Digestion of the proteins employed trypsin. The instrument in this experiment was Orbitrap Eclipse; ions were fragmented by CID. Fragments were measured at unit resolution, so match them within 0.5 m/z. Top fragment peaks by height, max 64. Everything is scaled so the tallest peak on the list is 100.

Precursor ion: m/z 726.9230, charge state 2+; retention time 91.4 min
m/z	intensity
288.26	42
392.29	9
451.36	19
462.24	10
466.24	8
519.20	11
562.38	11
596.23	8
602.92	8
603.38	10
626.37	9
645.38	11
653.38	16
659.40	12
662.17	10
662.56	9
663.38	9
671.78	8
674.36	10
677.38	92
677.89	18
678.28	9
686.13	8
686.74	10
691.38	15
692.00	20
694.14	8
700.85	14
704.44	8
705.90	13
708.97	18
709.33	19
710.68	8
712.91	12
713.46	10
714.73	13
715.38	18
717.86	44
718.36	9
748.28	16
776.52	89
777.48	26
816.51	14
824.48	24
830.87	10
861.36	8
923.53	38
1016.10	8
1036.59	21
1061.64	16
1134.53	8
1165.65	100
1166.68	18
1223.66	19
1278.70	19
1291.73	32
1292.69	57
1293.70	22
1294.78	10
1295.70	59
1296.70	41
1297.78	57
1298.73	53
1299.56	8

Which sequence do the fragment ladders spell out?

Precursor at m/z 726.9230 and 2+, hence neutral mass 1451.831 Da.

Reading from the C-terminal end, the y series starts at water plus a proton (19.018):
y2 288.26: +269.24 = perhaps L/I + R (order unknown)
y(n) 776.52: +488.26 = unidentified residues
y(n) 1061.64: +285.12 = perhaps E + R, or V + W (order unknown)
From: last y ion; to: whole peptide (MH+); difference: 391.20 = S with the terminal +304.21

b series | from N-terminus | start H+ (1.007):
b1 392.29: +391.28 = S with the terminal +304.21
b3 562.38: +170.09 = perhaps A + V, or G + L/I (order unknown)
b4 677.38: +115.00 = D
b5 824.48: +147.10 = F
b6 923.53: +99.05 = V
b7 1036.59: +113.06 = L/I
b8 1165.65: +129.06 = E
b9 1278.70: +113.05 = L/I
The last b ion falls 156.13 short of MH+ minus water, which corresponds to R

Sequence with mass gaps: [+304.2071]-S(170.09 Da)DFVLELR. Each L may be isoleucine.

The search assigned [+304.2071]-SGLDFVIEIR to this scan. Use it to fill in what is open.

170.09 = GL (calculated 170.106)
Its calculated mass is 1451.831 Da, and the precursor gives 1451.831.

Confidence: very strong, 99%
Assigned peaks: 288.26 = y2 | 392.29 = b1 | 562.38 = b3 | 659.40 = b4-H2O | 677.38 = b4 | 717.86 = precursor-H2O++ | 776.52 = y6 | 777.48 = y6 iso1 | 824.48 = b5 | 923.53 = b6 | 1036.59 = b7 | 1061.64 = y9 | 1165.65 = b8 | 1166.68 = b8 iso1 | 1278.70 = b9